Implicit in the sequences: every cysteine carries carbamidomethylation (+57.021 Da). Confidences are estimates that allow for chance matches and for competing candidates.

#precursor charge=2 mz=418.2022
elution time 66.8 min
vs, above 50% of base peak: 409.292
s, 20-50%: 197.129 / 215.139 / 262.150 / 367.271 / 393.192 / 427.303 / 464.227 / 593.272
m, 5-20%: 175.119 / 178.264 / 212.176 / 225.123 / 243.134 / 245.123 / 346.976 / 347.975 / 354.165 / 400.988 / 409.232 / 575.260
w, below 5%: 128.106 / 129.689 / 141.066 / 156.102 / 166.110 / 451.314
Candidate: ELEAMSR
Est. probability: 99%
Modified residues: none | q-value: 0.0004 | Precursor neutral mass: 834.390 Da | Residues whose order the peaks leave open: E1-L2
Identified fragments:
y1: 175.119
a2: 215.139
b2-H2O: 225.123
b2: 243.134
y2-NH3: 245.123
y2: 262.150
b3-H2O: 354.165
y3: 393.192
y4: 464.227
y5-H2O: 575.260
y5: 593.272

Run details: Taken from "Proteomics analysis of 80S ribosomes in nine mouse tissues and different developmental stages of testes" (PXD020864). Species: Mus musculus. The study profiles the protein composition of 80S monosomes purified from nine adult mouse tissues to look for tissue-specific ribosome heterogeneity. It also profiles testes at 1, 2, 3 and 4 weeks after birth to follow ribosome composition during testis development. Sample conditions: material: testis; time: 4 weeks postnatal; extract: 80S ribosome (monosome) proteins. The digest was prepared with trypsin. Run on Orbitrap Fusion Lumos, fragmented with HCD.